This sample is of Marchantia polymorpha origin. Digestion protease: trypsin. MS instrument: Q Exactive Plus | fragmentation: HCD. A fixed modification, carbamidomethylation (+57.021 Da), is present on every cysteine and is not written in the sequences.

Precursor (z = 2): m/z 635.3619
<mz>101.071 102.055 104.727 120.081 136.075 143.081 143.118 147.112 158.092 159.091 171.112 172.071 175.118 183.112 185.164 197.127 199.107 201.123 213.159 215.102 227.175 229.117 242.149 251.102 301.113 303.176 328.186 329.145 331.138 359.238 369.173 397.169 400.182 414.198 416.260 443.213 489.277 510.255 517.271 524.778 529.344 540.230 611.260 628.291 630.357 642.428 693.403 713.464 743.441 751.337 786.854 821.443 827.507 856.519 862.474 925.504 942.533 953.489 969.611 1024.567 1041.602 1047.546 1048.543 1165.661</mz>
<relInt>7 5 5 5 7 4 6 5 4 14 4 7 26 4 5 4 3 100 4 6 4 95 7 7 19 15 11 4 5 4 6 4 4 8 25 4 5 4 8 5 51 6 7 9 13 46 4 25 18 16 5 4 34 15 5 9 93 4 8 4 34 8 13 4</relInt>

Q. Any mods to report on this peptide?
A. The answer is no.

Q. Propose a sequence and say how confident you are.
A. DLVDNAILLQR (confidence 0.99)

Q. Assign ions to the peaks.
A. {"immonium Q": 101.071, "y1-NH3": 158.092, "y1": 175.118, "LV-CO internal": 185.164, "a2": 201.123, "LV internal": 213.159, "VD internal": 215.102, "IL internal": 227.175, "b2": 229.117, "LQ internal": 242.149, "DNA internal": 301.113, "y2": 303.176, "b3": 328.186, "VDN internal": 329.145, "VDNA internal": 400.182, "DNAI internal": 414.198, "y3": 416.260, "b4": 443.213, "y4": 529.344, "b5-NH3": 540.230, "b6-NH3": 611.260, "b6": 628.291, "y5": 642.428, "y6": 713.464, "y7": 827.507, "y8-NH3": 925.504, "y8": 942.533, "y9-NH3": 1024.567, "y9": 1041.602}

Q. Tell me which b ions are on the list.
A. b2, b3, b4 and b6.

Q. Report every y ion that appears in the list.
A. y1, y2, y3, y4, y5, y6, y7, y8 and y9.

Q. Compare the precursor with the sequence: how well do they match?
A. Error in ppm: +0.3 (calculated m/z 635.3617).